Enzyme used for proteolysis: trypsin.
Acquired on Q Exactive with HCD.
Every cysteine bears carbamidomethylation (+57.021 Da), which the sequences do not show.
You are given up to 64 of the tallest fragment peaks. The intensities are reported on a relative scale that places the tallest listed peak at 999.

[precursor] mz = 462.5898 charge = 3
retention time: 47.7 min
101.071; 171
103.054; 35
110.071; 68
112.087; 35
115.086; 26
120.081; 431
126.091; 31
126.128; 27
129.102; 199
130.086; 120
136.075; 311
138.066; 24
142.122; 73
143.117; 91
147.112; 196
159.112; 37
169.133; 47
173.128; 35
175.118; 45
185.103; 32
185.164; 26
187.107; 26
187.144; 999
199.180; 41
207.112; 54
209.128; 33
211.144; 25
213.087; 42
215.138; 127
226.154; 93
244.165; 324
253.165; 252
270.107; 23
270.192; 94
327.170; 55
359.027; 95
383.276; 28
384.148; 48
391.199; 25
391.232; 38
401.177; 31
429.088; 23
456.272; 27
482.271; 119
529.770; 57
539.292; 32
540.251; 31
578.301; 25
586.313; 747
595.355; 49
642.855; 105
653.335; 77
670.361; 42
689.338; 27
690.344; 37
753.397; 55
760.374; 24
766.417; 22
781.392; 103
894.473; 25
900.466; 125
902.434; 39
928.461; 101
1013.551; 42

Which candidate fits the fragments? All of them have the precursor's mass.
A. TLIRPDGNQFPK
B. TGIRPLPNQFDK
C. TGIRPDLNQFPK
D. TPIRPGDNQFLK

(A)
b and y ions matched in the spectrum: 8 for A, 2 for B, 4 for C and 2 for D.

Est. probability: 99%
Explained peaks: 101.07: imm(Q) | 112.09: imm(R-NH3) | 120.08: imm(F) | 129.10: y1-H2O | 130.09: y1-NH3 | 147.11: y1 | 187.14: a2 | 213.09: internal-PD | 215.14: b2 | 226.15: y2-H2O | 244.17: y2 | 270.11: internal-PDG | 270.19: internal-IR | 383.28: internal-LIR | 384.15: internal-PDGN | 391.23: y3 | 482.27: internal-IRPD | 529.77: y9^2 | 586.31: y10^2 | 642.86: y11^2 | 902.43: y8